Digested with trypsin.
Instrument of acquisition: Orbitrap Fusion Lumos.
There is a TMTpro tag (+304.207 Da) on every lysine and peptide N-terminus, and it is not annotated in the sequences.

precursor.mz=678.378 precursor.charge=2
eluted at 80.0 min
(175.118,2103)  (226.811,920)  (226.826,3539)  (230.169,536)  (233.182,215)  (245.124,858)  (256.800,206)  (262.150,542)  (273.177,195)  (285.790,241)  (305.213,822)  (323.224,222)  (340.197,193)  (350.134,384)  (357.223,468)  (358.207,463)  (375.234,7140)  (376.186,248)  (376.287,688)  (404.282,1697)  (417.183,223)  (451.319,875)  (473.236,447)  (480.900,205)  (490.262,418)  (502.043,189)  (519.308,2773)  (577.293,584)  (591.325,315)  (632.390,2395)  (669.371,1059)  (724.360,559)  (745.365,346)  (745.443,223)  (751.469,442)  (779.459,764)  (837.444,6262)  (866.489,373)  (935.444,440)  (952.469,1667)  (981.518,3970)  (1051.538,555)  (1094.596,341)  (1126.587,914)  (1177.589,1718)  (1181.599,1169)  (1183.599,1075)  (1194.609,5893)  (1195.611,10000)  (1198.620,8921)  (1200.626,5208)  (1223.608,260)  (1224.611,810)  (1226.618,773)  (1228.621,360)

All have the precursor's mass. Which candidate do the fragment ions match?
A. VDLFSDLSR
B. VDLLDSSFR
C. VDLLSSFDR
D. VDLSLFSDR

Pick A, VDLFSDLSR. Count the b and y ions that match: 15 for A, 7 for B, 7 for C and 7 for D.

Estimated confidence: 99%
What each peak is:
ion	m/z
y1	175.118
y2-NH3	245.124
y2	262.150
whole tag	305.213
int FSD	350.134
y3-H2O	357.223
y3-NH3	358.207
y3	375.234
int DLF	376.186
a1	376.287
b1	404.282
y4-NH3	473.236
y4	490.262
b2	519.308
y5	577.293
b3	632.390
p-H2O++	669.371
y6	724.360
a4	751.469
b4	779.459
y7	837.444
b5	866.489
y8-NH3	935.444
y8	952.469
b6	981.518
b7	1094.596